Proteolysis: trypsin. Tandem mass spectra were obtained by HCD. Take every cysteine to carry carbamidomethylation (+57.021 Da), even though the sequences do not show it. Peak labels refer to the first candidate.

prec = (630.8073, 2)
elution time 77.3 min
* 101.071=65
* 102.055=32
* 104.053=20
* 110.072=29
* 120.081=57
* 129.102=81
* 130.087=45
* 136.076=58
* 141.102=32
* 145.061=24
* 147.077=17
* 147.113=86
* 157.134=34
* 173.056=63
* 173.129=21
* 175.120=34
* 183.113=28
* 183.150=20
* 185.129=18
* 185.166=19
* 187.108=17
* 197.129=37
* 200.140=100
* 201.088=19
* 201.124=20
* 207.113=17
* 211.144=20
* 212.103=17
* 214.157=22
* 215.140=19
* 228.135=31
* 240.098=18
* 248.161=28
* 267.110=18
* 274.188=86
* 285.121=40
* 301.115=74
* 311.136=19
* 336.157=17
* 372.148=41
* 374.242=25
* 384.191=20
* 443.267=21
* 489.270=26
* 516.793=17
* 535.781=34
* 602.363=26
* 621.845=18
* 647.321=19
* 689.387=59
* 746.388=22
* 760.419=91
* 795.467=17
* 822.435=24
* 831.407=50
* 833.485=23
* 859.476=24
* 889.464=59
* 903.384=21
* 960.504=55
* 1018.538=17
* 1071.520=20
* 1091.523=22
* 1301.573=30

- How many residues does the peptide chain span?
  Peptide length = 11 residues.

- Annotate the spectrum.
  101.07 imm Q, 102.06 imm E, 129.10 y1-H2O, 130.09 y1-NH3, 145.06 a1, 147.11 y1, 173.06 b1, 301.12 b2, 372.15 b3, 374.24 y3, 489.27 y4, 535.78 y10-H2O^2, 602.36 y5, 689.39 y6, 760.42 y7, 889.46 y8, 960.50 y9, 1071.52 y10-NH3

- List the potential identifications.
  (carb)-EQAEASIDNLK
Certainty: 0.90
Could also be: none in contention

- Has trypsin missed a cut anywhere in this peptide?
  None present.